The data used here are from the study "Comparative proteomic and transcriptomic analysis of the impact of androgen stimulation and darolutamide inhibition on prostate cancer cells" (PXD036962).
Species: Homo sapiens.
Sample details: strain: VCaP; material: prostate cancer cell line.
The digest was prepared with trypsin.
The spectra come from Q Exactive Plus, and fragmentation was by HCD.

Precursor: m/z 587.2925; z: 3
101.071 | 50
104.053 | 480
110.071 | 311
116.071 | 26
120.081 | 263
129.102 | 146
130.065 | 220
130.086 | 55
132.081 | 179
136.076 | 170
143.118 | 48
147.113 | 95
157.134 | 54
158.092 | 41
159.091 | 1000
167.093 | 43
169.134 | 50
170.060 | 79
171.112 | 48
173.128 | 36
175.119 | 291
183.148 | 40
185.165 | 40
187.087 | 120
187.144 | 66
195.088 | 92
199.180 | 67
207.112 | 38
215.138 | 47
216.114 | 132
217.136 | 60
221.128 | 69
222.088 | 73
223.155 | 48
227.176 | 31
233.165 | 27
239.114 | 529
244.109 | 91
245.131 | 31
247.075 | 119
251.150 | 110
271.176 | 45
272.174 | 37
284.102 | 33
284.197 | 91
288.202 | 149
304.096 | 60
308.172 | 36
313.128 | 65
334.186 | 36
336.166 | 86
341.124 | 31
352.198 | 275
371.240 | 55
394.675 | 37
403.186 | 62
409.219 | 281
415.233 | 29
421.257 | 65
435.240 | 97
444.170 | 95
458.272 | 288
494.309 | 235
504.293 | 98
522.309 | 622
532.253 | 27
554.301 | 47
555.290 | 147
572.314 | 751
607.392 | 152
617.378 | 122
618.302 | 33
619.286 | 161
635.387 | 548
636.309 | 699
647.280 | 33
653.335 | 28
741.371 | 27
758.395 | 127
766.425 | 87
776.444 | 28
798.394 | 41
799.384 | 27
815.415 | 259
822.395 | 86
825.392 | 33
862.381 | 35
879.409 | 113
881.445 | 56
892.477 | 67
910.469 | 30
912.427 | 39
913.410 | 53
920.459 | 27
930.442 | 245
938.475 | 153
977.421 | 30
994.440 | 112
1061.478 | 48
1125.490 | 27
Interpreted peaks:
| m/z | ion |
|---|---|
| 175.119 | y1 |
| 288.202 | y2 |
| 435.240 | y3 |
| 636.309 | y5 |
| 822.395 | y6 |
| 879.409 | y7 |
| 994.440 | y8 |
| 1125.490 | y9 |
| 239.114 | b2 |
| 352.198 | b3 |
| 409.219 | b4 |
| 522.309 | b5 |
| 635.387 | b6 |
| 766.425 | b7 |
| 881.445 | b8 |
| 938.475 | b9 |
| 158.092 | y1-NH3 |
| 271.176 | y2-NH3 |
| 371.240 | y3-CH4SO |
| 458.272 | y4-CH4SO |
| 572.314 | y5-CH4SO |
| 618.302 | y5-H2O |
| 619.286 | y5-NH3 |
| 758.395 | y6-CH4SO |
| 403.186 | y6-NH3++ |
| 815.415 | y7-CH4SO |
| 862.381 | y7-NH3 |
| 930.442 | y8-CH4SO |
| 977.421 | y8-NH3 |
| 1061.478 | y9-CH4SO |
| 334.186 | b3-H2O |
| 504.293 | b5-H2O |
| 617.378 | b6-H2O |
| 920.459 | b9-H2O |
| 494.309 | a5 |
| 607.392 | a6 |
| 143.118 | int. LG-CO |
| 171.112 | int. LG |
| 199.180 | int. LI-CO |
| 216.114 | int. GW-CO |
| 217.136 | int. IM-CO |
| 223.155 | int. HL-CO |
| 227.176 | int. LI |
| 244.109 | int. GW |
| 245.131 | int. IM |
| 247.075 | int. MD |
| 251.150 | int. HL |
| 284.197 | int. LGL |
| 304.096 | int. MDG |
| 308.172 | int. HLG |
| 421.257 | int. HLGL |
| 104.053 | immonium M |
| 110.071 | immonium H |
| 159.091 | immonium W |
ID: THLGLIMDGWNSM[Oxidation]IR (prob. 99%)
Modifications: oxidation on M13
Precursor error: +0.6 ppm
Intensity explained: 76%
Cleavages seen: 12 of 14
Source protein: Phosphatidylinositol-3-phosphatase SAC1 (SACM1L, Q9NTJ5)
Residues: 466-480
Organism: Homo sapiens